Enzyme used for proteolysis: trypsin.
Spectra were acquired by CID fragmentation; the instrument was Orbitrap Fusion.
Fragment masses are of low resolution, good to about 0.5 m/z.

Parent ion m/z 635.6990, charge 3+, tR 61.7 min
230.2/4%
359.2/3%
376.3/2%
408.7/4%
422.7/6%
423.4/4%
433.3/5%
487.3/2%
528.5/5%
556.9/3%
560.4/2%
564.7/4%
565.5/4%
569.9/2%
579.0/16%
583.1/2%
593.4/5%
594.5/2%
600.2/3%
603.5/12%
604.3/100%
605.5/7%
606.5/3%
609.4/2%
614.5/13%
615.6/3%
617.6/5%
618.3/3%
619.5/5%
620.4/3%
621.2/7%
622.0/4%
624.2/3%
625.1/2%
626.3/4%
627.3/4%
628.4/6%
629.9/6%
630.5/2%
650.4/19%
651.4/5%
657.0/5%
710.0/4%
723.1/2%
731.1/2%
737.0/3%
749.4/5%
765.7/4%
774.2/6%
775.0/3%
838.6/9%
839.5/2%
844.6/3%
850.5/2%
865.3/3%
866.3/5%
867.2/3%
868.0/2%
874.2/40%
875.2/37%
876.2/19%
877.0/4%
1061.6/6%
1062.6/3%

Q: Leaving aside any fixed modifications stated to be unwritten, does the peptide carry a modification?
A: Reportable modification: yes; a TMT 6/10/11-plex tag on the N-terminus, a TMT 6/10/11-plex tag on K3, carbamidomethylation on C9 and a TMT 6/10/11-plex tag on K11.

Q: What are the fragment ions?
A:
ion	m/z
y1	376.3
y2	433.3
y3	593.4
y4	650.4
y5	749.4
y6	850.5
y8	1061.6
y9^2	710.0
b1	359.2
b2	487.3
b3	844.6
b5^2	528.5
b6^2	579.0
b7^2	628.4
b8^2	657.0
b9^2	737.0
y3 iso1	594.5
y4 iso1	651.4
y8 iso1	1062.6

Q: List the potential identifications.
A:
  (+229.16)-EQK(+229.16)PNTVGC(+57.02)GK(+229.16) (99%)

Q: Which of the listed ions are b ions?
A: b1, b2, b3, b5, b6, b7, b8 and b9.

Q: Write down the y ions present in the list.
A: y1, y2, y3, y4, y5, y6, y8 and y9.